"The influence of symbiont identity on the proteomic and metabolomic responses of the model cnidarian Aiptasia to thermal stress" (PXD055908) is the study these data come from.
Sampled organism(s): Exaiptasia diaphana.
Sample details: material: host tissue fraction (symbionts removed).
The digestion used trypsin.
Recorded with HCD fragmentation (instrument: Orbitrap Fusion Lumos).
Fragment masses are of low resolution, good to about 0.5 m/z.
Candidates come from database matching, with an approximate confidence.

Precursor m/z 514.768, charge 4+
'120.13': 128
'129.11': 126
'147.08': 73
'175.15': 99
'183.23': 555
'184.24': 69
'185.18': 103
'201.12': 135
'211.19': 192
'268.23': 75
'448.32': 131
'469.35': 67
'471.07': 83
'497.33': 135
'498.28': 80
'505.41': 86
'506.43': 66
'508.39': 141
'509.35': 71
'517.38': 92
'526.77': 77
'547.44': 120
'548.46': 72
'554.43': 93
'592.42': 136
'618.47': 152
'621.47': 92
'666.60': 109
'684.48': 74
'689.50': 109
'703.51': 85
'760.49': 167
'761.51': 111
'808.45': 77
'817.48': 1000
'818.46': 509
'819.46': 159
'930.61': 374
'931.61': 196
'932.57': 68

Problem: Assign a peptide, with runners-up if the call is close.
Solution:
#1 APEHPKYNDMIAAAVTSLK	near certain

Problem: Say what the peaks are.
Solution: y8 (760.49), y6 (618.47), b10++ (592.42), y4 (448.32), y1-H2O (129.11), y5 (547.44), y7 (689.50), b9++ (526.77), b12++ (684.48), y1 (147.08), b8++ (469.35)

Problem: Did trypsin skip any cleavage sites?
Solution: 1 altogether: after K6.

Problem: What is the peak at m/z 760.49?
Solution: That peak, m/z 760.49, is y8: the last 8 residues (AAAVTSLK), charge 1+.

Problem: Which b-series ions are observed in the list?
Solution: b8, b9, b10 and b12.

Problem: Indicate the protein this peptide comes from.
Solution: H15 domain-containing protein (A0A913XM95), residues 14 to 32.